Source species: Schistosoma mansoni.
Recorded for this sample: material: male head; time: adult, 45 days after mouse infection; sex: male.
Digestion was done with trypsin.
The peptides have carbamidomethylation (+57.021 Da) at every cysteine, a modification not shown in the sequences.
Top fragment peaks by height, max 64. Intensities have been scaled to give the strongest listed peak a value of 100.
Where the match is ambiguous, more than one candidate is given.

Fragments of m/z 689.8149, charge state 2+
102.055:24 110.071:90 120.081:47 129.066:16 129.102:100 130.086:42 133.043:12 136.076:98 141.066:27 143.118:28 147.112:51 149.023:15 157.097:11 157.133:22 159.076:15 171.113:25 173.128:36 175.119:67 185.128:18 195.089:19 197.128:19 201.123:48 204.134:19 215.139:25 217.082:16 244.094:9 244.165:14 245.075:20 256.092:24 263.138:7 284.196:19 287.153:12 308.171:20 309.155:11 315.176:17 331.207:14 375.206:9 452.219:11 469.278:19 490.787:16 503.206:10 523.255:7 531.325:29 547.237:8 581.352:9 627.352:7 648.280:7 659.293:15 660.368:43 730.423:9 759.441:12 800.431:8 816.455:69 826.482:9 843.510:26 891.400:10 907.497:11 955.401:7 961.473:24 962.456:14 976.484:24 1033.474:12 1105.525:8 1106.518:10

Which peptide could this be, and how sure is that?
GTDECGVESLGVR
Probability: 0.99

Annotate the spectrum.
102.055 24 immonium E
110.071 90 unassigned
120.081 47 unassigned
129.066 16 unassigned
129.102 100 unassigned
130.086 42 unassigned
133.043 12 immonium C(cam)
136.076 98 unassigned
141.066 27 b2-H2O
143.118 28 unassigned
147.112 51 unassigned
149.023 15 unassigned
157.097 11 unassigned
157.133 22 unassigned
159.076 15 b2
171.113 25 unassigned
173.128 36 unassigned
175.119 67 y1
185.128 18 unassigned
195.089 19 unassigned
197.128 19 unassigned
201.123 48 unassigned
204.134 19 unassigned
215.139 25 unassigned
217.082 16 unassigned
244.094 9 unassigned
244.165 14 unassigned
245.075 20 unassigned
256.092 24 b3-H2O
263.138 7 unassigned
284.196 19 unassigned
287.153 12 unassigned
308.171 20 unassigned
309.155 11 unassigned
315.176 17 unassigned
331.207 14 y3
375.206 9 unassigned
452.219 11 unassigned
469.278 19 unassigned
490.787 16 unassigned
503.206 10 unassigned
523.255 7 unassigned
531.325 29 y5
547.237 8 unassigned
581.352 9 unassigned
627.352 7 unassigned
648.280 7 unassigned
659.293 15 unassigned
660.368 43 y6
730.423 9 unassigned
759.441 12 y7
800.431 8 unassigned
816.455 69 y8
826.482 9 unassigned
843.510 26 unassigned
891.400 10 unassigned
907.497 11 unassigned
955.401 7 unassigned
961.473 24 unassigned
962.456 14 unassigned
976.484 24 y9
1033.474 12 unassigned
1105.525 8 y10
1106.518 10 y10 iso1